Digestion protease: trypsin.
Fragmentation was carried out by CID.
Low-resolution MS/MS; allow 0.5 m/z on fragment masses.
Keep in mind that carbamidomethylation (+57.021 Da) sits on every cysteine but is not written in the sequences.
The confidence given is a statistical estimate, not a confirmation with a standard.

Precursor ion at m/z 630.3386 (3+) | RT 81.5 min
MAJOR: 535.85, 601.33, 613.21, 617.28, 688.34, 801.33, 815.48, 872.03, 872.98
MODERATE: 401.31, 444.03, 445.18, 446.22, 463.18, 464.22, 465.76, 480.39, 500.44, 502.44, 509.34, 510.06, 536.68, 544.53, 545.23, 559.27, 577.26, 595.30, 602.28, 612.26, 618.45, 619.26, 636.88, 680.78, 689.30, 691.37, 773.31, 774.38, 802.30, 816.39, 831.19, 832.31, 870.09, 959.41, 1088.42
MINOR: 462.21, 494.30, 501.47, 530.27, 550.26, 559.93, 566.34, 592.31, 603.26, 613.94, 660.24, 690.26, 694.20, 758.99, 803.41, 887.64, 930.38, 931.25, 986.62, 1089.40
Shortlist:
#1 NPLNYTQVSALADEILK	99%
Modifications: none | Calculated monoisotopic mass: 1887.9942 Da | Error: -0.1 ppm | Explained intensity: 57% | Precursor neutral mass: 1887.994 Da | Stretches of unproven order: N1-V8
Interpreted peaks: 535.85 = b10-H2O++, 872.03 = b16++, 601.33 = b11++, 688.34 = y6, 815.48 = b15++, 617.28 = y5, 801.33 = y7, 500.44 = b9-H2O++, 689.30 = y6 isotope, 509.34 = b9++, 802.30 = y7 isotope, 465.76 = b8++, 636.88 = b12++, 545.23 = b10++, 401.31 = y7++, 480.39 = y9++, 1088.42 = b10, 502.44 = y4, 959.41 = y9, 758.99 = b14++, 1089.40 = b10 isotope, 930.38 = b8, 694.20 = b13++, 592.31 = b11-H2O++